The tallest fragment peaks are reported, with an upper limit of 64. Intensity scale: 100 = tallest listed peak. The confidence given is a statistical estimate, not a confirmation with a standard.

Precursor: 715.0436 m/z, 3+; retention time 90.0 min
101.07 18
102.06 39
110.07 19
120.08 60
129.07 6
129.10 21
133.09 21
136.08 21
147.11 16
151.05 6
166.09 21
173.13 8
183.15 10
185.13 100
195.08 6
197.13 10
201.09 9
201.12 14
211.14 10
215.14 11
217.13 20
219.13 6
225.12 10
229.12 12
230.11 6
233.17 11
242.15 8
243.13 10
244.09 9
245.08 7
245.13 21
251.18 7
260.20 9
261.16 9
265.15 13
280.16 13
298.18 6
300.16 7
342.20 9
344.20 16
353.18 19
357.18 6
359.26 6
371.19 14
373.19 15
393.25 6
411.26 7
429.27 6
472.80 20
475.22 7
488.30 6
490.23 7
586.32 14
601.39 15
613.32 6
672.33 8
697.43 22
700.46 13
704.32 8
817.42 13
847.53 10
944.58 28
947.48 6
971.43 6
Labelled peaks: [(147.11, "y1 +K"), (260.20, "y2 +L"), (359.26, "y3 +V"), (488.30, "y4 +E"), (601.39, "y5 +I"), (700.46, "y6 +V"), (847.53, "y7 +F"), (944.58, "y8 +P"), (472.80, "y8++"), (243.13, "b2 +EL"), (371.19, "b3 +Q"), (971.43, "b8"), (129.10, "y1-H2O"), (225.12, "b2-H2O"), (353.18, "b3-H2O"), (102.06, "a1"), (215.14, "a2"), (342.20, "VIE internal"), (344.20, "PFV internal"), (357.18, "INE internal"), (586.32, "PFVIE internal"), (101.07, "immonium Q"), (120.08, "immonium F")]
Proposed peptides: {"ELQINEDEVEPFVIEVLK": "confident"}
PTMs: none
Precursor error: -0.3 ppm
Explained intensity: 42%
Protein: Eukaryotic translation initiation factor 3 subunit M (eIF3m, Q7JVI3)
Protein positions: 301-318
Order not shown by the fragments: E1-L2, I4-E8, V9-E10

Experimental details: Sampled organism(s): Drosophila melanogaster. Digestion was done with trypsin. Acquired on Q Exactive with HCD.